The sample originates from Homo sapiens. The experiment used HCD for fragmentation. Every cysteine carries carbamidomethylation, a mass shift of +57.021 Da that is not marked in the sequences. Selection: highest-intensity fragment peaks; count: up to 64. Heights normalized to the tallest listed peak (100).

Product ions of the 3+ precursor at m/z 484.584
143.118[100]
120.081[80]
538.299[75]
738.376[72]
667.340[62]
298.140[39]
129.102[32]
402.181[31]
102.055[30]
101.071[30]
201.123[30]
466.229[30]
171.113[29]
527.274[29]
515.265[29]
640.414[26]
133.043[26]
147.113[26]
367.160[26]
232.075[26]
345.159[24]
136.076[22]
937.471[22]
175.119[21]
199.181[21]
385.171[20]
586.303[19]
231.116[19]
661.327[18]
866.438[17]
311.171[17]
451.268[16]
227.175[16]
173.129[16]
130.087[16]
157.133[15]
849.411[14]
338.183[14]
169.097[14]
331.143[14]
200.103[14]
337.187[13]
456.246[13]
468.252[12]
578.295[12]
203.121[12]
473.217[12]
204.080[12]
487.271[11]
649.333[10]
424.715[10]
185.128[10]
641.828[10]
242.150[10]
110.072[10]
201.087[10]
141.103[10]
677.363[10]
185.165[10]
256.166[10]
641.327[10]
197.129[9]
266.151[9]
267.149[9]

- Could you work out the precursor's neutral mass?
  With 1.00728 as the proton mass, (m/z − 1.00728) × 3 = 1450.730 Da.

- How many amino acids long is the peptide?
  It contains 13 residues.

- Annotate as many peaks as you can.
  338.18 = y2 +RY, 451.27 = y3 +L, 538.30 = y4 +S, 667.34 = y5 +E, 738.38 = y6 +A, 866.44 = y7 +Q, 937.47 = y8 +A, 171.11 = b2 +GL, 331.14 = b3 +C, 402.18 = b4 +A, 515.27 = b5 +I, 586.30 = b6 +A, 649.33 = y5-H2O, 849.41 = y7-NH3, 424.72 = y7-H2O++, 143.12 = a2, 487.27 = a5, 256.17 = int AIA, 345.16 = int LCA, 101.07 = immonium Q, 102.06 = immonium E, 133.04 = immonium C(cam), 136.08 = immonium Y

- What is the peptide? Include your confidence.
  GLCAIAQAESLRY (confidence 0.99)

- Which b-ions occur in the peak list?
  b2, b3, b4, b5 and b6.

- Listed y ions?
  y2, y3, y4, y5, y6, y7 and y8.

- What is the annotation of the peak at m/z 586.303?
  The peak at m/z 586.303 is b6: the first 6 residues (GLCAIA), charge 1+.